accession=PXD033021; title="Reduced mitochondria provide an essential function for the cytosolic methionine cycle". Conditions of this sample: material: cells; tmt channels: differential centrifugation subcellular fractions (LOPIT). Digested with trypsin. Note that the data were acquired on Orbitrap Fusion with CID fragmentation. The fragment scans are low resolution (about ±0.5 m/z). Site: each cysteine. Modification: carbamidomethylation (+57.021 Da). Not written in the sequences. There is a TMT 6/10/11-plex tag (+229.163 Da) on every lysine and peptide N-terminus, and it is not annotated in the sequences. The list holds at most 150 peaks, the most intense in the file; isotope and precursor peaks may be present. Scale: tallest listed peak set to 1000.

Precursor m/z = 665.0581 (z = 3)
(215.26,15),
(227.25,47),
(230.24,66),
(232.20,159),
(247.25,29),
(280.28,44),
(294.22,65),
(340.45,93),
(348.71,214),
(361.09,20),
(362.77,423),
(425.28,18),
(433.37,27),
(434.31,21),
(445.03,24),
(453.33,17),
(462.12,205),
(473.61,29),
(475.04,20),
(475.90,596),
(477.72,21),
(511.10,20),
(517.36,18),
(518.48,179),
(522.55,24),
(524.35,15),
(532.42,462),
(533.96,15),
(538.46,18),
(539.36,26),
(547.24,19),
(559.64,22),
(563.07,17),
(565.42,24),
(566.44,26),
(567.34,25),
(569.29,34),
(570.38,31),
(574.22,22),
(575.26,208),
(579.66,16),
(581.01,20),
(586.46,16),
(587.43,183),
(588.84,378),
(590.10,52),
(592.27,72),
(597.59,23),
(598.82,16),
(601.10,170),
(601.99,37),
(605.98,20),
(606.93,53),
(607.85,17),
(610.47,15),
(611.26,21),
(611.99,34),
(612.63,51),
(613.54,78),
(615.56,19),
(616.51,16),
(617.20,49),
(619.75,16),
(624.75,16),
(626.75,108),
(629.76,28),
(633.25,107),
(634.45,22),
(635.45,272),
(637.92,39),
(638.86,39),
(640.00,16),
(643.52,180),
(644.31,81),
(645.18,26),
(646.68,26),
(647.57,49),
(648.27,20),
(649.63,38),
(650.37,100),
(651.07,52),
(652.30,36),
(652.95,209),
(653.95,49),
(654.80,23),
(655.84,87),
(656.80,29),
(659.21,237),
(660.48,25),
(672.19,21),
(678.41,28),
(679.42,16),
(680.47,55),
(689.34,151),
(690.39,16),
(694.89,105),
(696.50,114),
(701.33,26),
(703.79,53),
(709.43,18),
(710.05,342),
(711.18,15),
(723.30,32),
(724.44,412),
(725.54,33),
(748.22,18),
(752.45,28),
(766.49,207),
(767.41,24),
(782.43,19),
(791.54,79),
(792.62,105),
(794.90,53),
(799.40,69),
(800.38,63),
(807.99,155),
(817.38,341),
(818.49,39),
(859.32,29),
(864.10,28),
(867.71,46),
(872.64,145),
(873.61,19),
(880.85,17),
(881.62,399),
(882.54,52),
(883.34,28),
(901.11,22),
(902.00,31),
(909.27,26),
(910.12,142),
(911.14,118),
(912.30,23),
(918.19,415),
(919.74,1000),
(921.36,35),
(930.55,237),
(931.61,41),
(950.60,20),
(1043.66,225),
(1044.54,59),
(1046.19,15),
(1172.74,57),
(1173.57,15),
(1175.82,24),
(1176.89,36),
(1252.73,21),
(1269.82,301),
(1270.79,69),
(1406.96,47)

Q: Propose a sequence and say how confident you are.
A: KHPELIQNLTEGR
Est. probability: 99%

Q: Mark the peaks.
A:
  232.20 y2
  361.09 y3
  362.77 b2^2
  462.12 y4
  475.90 b4^2
  532.42 b5^2
  575.26 y5
  587.43 b1
  588.84 b6^2
  635.45 y11^2
  652.95 b7^2
  659.21 p-H2O^3
  689.34 y6
  690.39 y6 isotope
  694.89 y12-H2O^2
  696.50 a2
  710.05 b8^2
  724.44 b2
  725.54 b2 isotope
  766.49 b9^2
  807.99 b10-H2O^2
  817.38 y7
  818.49 y7 isotope
  872.64 b11-H2O^2
  881.62 b11^2
  910.12 b12^2
  930.55 y8
  931.61 y8 isotope
  1043.66 y9
  1044.54 y9 isotope
  1172.74 y10
  1173.57 y10 isotope
  1176.89 b6
  1269.82 y11
  1270.79 y11 isotope